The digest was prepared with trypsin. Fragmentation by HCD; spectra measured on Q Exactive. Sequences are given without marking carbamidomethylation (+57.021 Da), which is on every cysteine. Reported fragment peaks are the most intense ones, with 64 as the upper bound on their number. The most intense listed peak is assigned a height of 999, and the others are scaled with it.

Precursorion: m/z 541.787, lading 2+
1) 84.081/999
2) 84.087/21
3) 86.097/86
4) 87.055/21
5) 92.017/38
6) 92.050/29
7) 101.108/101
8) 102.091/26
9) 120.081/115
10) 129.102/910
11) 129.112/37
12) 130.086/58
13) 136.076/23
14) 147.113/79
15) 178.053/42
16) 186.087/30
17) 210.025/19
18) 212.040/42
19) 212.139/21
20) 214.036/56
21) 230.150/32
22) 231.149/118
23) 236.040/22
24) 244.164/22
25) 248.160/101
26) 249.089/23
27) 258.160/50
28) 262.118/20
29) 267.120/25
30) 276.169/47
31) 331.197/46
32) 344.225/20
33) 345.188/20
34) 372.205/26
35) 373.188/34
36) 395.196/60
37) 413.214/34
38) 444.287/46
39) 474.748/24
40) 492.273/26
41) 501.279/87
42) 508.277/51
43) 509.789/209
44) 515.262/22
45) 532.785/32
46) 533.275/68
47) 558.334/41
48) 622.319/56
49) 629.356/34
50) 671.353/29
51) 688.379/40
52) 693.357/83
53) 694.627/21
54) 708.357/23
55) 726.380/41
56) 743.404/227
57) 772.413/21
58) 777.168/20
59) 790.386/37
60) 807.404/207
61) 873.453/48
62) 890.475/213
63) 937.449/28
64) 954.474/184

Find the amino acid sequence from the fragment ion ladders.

The precursor's neutral mass is 1081.559 Da, given m/z 541.787 and charge 2+.

From the C-terminus, the y series, with water plus one proton (19.018) as its origin:
y1 147.113: +128.095 = K
y2 248.160: +101.047 = T
y3 395.196: +147.036 = M(+15.99)
y4 508.277: +113.081 = L/I
y5 622.319: +114.042 = N
y6 693.357: +71.038 = A
y7 807.404: +114.047 = N
y8 954.474: +147.070 = F
Step from the last y ion to MH+: 128.09 = K

From a start of one proton (1.007), the b ions read from the N-terminal end:
b2 276.169: +275.162 = a gap that may be F + K (this step gives no order)
b 688.379: +412.210 = a stretch that the mass alone does not identify
The last b ion falls 376.18 short of MH+ minus water, which corresponds to a stretch that the mass alone does not identify

Matched to KFNANLM[Oxidation]TK, 1081.559 Da calc. Telling L from I takes more than these masses.

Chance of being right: 99%
Peak labels: imm K-NH3 (84.08) | y1-H2O (129.10) | y7-CH4SO (743.40) | y8-CH4SO (890.48) | parent-CH4SO^2 (509.79) | y7 (807.40) | y8 (954.47) | imm F (120.08) | a1 (101.11) | y2 (248.16) | imm L/I (86.10) | y6 (693.36) | y1 (147.11) | parent-NH3^2 (533.28) | y3 (395.20) | y1-NH3 (130.09) | y5 (622.32) | y4 (508.28) | b2-H2O (258.16) | b2 (276.17) | y3-CH4SO (331.20) | b6 (688.38) | y7-NH3 (790.39) | y6-CH4SO (629.36) | b3-NH3 (373.19) | int NANL (413.21) | parent-H2O^2 (532.79) | y2-H2O (230.15) | b6-NH3 (671.35) | y8-NH3 (937.45) | b3-H2O (372.21) | imm N (87.06)